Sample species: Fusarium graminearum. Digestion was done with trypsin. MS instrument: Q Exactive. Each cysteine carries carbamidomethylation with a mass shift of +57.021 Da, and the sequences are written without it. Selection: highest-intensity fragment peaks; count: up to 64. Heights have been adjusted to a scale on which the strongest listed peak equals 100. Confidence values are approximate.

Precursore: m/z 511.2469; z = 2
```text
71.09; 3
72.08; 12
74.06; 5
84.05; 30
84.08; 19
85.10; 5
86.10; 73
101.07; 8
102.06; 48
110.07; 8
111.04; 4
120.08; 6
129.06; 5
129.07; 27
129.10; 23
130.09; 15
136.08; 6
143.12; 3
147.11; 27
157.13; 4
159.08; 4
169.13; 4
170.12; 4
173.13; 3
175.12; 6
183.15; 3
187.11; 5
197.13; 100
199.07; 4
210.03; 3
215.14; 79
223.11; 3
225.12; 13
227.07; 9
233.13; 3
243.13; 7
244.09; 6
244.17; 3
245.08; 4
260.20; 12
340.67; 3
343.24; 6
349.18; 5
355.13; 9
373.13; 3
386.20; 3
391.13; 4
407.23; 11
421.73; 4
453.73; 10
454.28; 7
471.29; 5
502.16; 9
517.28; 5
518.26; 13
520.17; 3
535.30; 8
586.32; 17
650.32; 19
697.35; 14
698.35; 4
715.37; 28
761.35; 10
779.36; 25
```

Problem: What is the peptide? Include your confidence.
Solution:
#1 EIEDQM[Oxidation]LK (prob. 99%)

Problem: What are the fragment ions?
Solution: 84.05 immonium E-H2O, 84.08 immonium K-NH3, 86.10 immonium L/I, 101.07 immonium Q, 102.06 a1, 129.10 y1-H2O, 130.09 y1-NH3, 147.11 y1, 215.14 a2, 225.12 b2-H2O, 227.07 ED-H2O internal, 243.13 b2, 244.09 DQ internal, 245.08 ED internal, 260.20 y2, 343.24 y3-CH4SO, 355.13 EDQ-H2O internal, 373.13 EDQ internal, 391.13 DQM[Oxidation] internal, 407.23 y3, 471.29 y4-CH4SO, 517.28 y4-H2O, 518.26 y4-NH3, 520.17 EDQM[Oxidation] internal, 535.30 y4, 586.32 y5-CH4SO, 650.32 y5, 715.37 y6-CH4SO, 761.35 y6-H2O, 779.36 y6

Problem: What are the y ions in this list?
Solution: y1, y2, y3, y4, y5 and y6.